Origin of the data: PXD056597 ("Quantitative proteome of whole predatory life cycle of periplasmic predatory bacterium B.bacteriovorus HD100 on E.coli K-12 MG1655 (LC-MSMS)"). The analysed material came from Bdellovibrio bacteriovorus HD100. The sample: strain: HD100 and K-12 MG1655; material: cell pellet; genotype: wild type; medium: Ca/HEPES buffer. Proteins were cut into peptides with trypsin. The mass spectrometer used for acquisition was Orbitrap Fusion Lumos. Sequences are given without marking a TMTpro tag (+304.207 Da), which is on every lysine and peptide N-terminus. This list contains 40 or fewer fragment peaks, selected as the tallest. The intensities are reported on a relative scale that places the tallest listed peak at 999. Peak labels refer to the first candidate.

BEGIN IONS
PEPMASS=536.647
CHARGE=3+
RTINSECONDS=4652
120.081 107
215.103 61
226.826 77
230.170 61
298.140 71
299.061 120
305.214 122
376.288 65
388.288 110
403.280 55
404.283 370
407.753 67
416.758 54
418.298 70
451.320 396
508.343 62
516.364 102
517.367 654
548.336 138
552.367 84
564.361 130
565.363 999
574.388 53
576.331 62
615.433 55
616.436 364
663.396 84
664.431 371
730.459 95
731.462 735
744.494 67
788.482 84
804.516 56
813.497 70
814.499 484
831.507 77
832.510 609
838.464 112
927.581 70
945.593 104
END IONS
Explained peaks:
451.320,y1 +K
552.367,y2 +T
418.298,b1 +I
565.363,b2 +F
838.464,b5 +TDG
120.081,immonium F
305.214,cleaved tag
Matches: {"IFTDGFATK": "99%"}
Modifications: only the fixed ones | Molecular formula: C63[13C]14H120N12[15N]4O20 | Monoisotopic mass: 1606.9216 Da | Backbone bonds with an ion: 5 of 8 | Neutral mass: 1606.919 Da | Residues whose order the peaks leave open: T3-G5, F6-A7
Probably mixed in: VIVDTLVNK/3 at m/z 537.01, with b2 517.367, b3 616.436, y3 664.431, b4 731.462, b5 832.510, b6 945.593